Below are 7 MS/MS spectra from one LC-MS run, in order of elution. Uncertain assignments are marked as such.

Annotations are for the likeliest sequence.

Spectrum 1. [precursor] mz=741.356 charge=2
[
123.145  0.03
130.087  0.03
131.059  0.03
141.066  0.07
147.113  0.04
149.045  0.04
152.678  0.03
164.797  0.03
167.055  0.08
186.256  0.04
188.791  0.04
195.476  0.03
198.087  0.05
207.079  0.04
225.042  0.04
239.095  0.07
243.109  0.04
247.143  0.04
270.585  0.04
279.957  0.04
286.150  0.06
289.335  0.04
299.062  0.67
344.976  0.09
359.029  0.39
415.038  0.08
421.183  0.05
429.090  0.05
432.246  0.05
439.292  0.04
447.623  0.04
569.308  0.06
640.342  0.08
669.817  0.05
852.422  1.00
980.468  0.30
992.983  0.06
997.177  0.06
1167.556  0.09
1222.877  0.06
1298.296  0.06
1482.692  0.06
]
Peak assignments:
mz,ion
147.113,y1 +K
432.246,y4 +VEG
569.308,y5 +H
640.342,y6 +A
852.422,y8 +PD
1167.556,y11 +DTV
243.109,b4
130.087,y1-NH3
421.183,int. PDAH
Peptide candidates: {"GGAGADTVPDAHVEGK as its M+1 isotope": 0.90}

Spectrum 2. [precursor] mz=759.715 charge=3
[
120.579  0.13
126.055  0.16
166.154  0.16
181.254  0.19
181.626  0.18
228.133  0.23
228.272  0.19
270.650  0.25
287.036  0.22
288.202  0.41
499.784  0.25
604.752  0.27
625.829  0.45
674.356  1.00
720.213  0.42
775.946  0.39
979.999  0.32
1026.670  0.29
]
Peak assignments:
mz,ion
288.202,y2 +IR
270.650,y4 2+ +HD
625.829,y11 2+
674.356,y12 2+ +P
Peptide candidates: {"VEGTQSAGQAPPPQLTSSHDIR as its M+1 isotope": 0.60, "other": 0.40}

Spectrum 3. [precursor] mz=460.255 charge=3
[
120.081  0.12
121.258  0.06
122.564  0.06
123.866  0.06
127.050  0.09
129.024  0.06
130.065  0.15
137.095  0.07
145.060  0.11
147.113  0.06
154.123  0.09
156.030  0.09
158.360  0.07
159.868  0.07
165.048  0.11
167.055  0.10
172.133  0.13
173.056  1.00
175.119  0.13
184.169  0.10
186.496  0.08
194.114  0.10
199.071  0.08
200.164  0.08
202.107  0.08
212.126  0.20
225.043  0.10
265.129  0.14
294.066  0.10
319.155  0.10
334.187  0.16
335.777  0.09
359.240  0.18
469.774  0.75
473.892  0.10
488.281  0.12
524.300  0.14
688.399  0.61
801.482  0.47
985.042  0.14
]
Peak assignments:
mz,ion
175.119,y1 +R
359.240,y3 +LA
488.281,y4 +E
688.399,y6 +SL
801.482,y7 +L
469.774,y8 2+ +H
173.056,b2 +DG
145.060,a2
334.187,int. PVH
Peptide candidates: {"DGAPVHLSLELAR as its M+1 isotope": 0.99}

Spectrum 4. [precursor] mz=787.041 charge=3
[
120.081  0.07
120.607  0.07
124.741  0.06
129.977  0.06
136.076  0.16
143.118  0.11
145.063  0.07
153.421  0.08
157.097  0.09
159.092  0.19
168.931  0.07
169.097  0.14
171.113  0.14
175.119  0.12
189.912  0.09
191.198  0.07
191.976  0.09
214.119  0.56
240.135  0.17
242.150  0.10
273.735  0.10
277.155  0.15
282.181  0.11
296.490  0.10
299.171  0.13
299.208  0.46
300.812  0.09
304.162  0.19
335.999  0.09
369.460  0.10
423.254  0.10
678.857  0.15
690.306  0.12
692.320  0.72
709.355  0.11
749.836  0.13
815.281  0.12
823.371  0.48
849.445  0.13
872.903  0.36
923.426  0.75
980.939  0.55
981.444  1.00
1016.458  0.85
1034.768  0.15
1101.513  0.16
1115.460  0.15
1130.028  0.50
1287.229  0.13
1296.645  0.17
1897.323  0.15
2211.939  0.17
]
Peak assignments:
mz,ion
175.119,y1 +R
304.162,y2 +E
692.320,y11 2+
749.836,y12 2+ +D
823.371,y13 2+ +F
872.903,y14 2+ +V
923.426,y15 2+ +T
980.939,y16 2+ +D
1016.458,y17 2+ +A
1101.513,y19 2+ +GL
1130.028,y20 2+ +G
157.097,b2 +VG
214.119,b3 +G
143.118,int. GL-CO
171.113,int. GL
242.150,int. GLA
299.171,int. GGLA
120.081,immonium F
136.076,immonium Y
981.444,y16 2+ isotope
Peptide candidates: {"VGGLADTVFDANYSDRPFEER as its M+1 isotope": 0.99}

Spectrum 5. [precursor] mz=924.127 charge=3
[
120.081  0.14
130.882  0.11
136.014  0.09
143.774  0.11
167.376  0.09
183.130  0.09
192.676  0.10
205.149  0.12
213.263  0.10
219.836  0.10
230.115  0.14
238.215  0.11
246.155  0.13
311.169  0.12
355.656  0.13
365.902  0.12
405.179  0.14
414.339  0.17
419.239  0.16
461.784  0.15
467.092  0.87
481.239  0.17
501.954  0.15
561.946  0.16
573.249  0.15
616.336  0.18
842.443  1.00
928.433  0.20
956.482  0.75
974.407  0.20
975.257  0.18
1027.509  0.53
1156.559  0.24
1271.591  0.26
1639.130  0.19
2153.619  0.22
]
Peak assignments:
mz,ion
246.155,y2 +AR
616.336,y5 +IQE
842.443,y7 +PE
956.482,y8 +N
1156.559,y10 +EA
1271.591,y11 +D
928.433,b10
1027.509,b11 +V
Peptide candidates: {"AGQVTDADAVVVSTAIDEANPEIQEAR as its M+1 isotope": 0.90}

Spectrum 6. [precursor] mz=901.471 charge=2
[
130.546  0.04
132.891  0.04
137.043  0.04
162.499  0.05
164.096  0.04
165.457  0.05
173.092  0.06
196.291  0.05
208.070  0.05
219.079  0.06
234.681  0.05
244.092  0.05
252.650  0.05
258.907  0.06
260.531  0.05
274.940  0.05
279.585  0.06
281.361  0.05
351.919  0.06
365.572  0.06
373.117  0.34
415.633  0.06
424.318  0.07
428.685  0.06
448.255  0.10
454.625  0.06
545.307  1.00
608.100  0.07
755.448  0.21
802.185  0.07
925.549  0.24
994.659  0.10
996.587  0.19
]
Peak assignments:
mz,ion
448.255,y4
545.307,y5 +P
755.448,y7 +PL
925.549,y9 +GL
996.587,y10 +A
244.092,b2 +EN
373.117,b3-H2O
173.092,int. TA
219.079,int. M[Oxidation]A
Peptide candidates: {"ENM[Oxidation]AELTAGLPLPPGFK as its M+1 isotope": 0.90}

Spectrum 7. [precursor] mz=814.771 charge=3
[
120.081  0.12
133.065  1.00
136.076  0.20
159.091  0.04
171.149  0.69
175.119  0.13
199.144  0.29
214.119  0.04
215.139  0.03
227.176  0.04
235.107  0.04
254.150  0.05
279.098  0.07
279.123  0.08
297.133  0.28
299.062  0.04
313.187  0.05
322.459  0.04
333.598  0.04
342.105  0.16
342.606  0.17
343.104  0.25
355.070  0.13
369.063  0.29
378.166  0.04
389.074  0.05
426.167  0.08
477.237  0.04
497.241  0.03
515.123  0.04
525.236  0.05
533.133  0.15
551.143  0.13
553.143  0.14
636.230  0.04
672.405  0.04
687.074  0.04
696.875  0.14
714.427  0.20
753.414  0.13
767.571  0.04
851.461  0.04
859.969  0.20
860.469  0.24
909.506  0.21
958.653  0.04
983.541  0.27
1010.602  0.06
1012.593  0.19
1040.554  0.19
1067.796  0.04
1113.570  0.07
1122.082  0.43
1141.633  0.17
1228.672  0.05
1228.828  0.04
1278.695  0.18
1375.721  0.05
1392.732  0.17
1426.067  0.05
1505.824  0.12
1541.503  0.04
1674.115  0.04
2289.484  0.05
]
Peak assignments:
mz,ion
175.119,y1 +R
714.427,y6
1012.593,y9 +ANL
1141.633,y10 +E
1278.695,y11 +H
1392.732,y12 +N
696.875,y12 2+
1505.824,y13 +I
753.414,y13 2+
859.969,y15 2+ +NV
909.506,y16 2+ +V
1040.554,y18 2+ +DF
1122.082,y19 2+ +Y
199.144,b2 +VV
477.237,b4 +YD
1375.721,y12-NH3
851.461,y15-NH3 2+
1113.570,y19-NH3 2+
171.149,a2
214.119,int. VN
227.176,int. LI
279.098,int. YD
313.187,int. VNV
378.166,int. VYD
426.167,int. YDF
525.236,int. VYDF
120.081,immonium F
136.076,immonium Y
860.469,y15 2+ isotope
Peptide candidates: {"VVYDFVNVINHEANLNQALIR as its M+1 isotope": 0.99}

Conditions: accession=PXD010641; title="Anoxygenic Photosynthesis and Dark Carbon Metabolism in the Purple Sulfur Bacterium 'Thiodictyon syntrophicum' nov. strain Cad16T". Species sampled: Candidatus Thiodictyon syntrophicum str. Cad16. Sample conditions: strain: Cad16T; genome: GCA_002813775.1; material: cells from in situ dialysis bag culture; medium: autotrophic Pfennig's medium II; setting: Lake Cadagno chemocline, in situ. Proteolysis was carried out with trypsin. MS instrument: Q Exactive | fragmentation: HCD.